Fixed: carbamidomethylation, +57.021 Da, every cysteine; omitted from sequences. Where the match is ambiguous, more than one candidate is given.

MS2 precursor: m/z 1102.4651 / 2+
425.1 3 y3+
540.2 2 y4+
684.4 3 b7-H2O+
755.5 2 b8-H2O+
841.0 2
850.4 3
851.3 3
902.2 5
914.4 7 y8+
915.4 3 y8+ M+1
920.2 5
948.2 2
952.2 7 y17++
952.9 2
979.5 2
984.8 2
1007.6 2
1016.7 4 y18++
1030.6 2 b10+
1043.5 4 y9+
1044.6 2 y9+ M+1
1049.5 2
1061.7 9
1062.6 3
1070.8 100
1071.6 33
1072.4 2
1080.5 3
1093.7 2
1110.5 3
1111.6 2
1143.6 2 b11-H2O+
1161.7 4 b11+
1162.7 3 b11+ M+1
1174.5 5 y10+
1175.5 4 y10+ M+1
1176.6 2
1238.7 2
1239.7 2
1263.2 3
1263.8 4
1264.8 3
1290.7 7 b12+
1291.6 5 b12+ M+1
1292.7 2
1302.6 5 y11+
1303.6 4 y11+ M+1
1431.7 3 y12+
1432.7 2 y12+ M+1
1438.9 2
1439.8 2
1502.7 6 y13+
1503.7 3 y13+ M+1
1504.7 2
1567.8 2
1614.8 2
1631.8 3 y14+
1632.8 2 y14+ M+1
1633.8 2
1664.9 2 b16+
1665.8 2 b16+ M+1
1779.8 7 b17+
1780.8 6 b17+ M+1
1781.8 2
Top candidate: TAETGLEAEKMEGGMEDMM[+15.9949]K
Match probability: 50%
Other contenders: TAETGLEAEKMEGGMEDM[+15.9949]MK - 45%
The fragments leave the site open.
Neutral mass: 2202.916 Da

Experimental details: organism=Chlamydomonas reinhardtii. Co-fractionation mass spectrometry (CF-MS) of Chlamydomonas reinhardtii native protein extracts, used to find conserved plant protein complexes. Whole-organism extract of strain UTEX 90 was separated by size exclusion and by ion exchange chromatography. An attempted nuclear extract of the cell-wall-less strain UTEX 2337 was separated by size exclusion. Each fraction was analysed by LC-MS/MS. The sample: run type: fraction series; strain: UTEX 2337 (cell wall-less); material: whole cells; extract: nuclear extract (CelLytic PN kit); method: size exclusion fractionation (BioSep-SEC-s4000), Orbitrap Fusion; fraction: 27. The peptides come from proteins digested with trypsin. Expect fragment mass errors of up to 0.5 m/z.